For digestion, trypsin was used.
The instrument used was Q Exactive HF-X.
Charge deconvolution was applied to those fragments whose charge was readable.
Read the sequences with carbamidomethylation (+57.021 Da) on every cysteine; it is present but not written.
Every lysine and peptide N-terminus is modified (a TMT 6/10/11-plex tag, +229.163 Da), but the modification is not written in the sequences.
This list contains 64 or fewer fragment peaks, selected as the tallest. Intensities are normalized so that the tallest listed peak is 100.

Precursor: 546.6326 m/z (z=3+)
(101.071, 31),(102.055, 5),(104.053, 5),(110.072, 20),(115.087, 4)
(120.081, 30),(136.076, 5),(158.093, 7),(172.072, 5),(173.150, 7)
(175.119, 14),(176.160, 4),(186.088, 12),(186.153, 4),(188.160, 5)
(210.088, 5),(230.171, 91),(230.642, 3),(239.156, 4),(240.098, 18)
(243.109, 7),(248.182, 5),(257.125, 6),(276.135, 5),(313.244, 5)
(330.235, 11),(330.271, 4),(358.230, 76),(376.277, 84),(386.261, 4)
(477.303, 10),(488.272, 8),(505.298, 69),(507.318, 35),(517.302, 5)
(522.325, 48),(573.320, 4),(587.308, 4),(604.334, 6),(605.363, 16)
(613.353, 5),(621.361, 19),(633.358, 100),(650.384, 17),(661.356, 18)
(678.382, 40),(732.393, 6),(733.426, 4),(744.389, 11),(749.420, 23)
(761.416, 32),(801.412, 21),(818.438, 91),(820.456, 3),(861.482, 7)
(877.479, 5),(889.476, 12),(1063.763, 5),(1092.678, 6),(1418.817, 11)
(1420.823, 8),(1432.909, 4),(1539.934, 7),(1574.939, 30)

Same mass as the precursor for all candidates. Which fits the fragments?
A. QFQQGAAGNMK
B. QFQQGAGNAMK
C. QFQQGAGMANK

The answer is A. The b and y ion matches total 13 for A, 11 for B and 10 for C.

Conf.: 99%
Explained peaks:
376.28 → y1
507.32 → y2
621.36 → y3
678.38 → y4
749.42 → y5
820.46 → y6
877.48 → y7
358.23 → b1
505.30 → b2
633.36 → b3
761.42 → b4
818.44 → b5
889.48 → b6
604.33 → y3-NH3
661.36 → y4-NH3
732.39 → y5-NH3
488.27 → b2-NH3
744.39 → b4-NH3
801.41 → b5-NH3
330.24 → a1
477.30 → a2
605.36 → a3
733.43 → a4
861.48 → a6
158.09 → internal-QG-CO
172.07 → internal-GN
186.09 → internal-QG
243.11 → internal-AGN
257.13 → internal-QQ
276.14 → internal-FQ
101.07 → immonium Q
104.05 → immonium M
120.08 → immonium F
230.17 → tag ion